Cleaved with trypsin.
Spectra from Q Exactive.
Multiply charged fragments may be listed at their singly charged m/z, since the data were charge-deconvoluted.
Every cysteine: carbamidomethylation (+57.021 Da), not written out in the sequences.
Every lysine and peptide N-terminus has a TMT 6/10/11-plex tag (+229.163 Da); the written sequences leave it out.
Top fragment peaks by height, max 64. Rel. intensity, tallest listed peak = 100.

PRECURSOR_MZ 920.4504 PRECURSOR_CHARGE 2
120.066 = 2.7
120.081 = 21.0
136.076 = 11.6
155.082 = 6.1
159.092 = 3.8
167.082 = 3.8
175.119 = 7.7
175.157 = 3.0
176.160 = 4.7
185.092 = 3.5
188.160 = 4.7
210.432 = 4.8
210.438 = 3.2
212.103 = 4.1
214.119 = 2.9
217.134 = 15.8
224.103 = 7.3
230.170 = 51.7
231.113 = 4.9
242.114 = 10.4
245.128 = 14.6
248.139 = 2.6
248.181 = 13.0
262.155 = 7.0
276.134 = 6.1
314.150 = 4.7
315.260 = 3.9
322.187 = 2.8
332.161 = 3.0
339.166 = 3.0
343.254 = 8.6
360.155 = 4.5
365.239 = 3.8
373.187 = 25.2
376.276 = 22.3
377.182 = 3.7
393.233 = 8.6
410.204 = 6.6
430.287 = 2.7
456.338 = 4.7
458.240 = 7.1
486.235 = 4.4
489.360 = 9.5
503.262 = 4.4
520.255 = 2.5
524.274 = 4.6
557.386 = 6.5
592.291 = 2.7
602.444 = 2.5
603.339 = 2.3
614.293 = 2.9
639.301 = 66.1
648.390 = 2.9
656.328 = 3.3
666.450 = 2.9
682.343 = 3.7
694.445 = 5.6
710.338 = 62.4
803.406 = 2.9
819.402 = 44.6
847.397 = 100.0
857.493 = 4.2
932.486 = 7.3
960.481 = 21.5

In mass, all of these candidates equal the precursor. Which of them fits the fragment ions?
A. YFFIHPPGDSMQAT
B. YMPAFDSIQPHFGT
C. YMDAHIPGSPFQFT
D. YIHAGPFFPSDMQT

YMDAHIPGSPFQFT, choice C.

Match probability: 99%
Identified fragments:
- 120.066: y1
- 393.233: b1
- 524.274: b2
- 639.301: b3
- 710.338: b4
- 847.397: b5
- 960.481: b6
- 377.182: y3-H2O
- 592.291: b9-H2O^2
- 365.239: a1
- 682.343: a4
- 819.402: a5
- 932.486: a6
- 155.082: PG internal
- 167.082: SP-H2O internal
- 185.092: SP internal
- 217.134: PF-CO internal
- 224.103: PGS-H2O internal
- 242.114: PGS internal
- 245.128: PF internal
- 248.139: FQ-CO internal
- 276.134: FQ internal
- 314.150: SPF-H2O internal
- 322.187: AHI internal
- 332.161: SPF internal
- 339.166: PGSP internal
- 373.187: PFQ internal
- 486.235: PGSPF internal
- 520.255: PFQF internal
- 614.293: PGSPFQ internal
- 120.081: immonium F
- 136.076: immonium Y
- 230.170: cleaved tag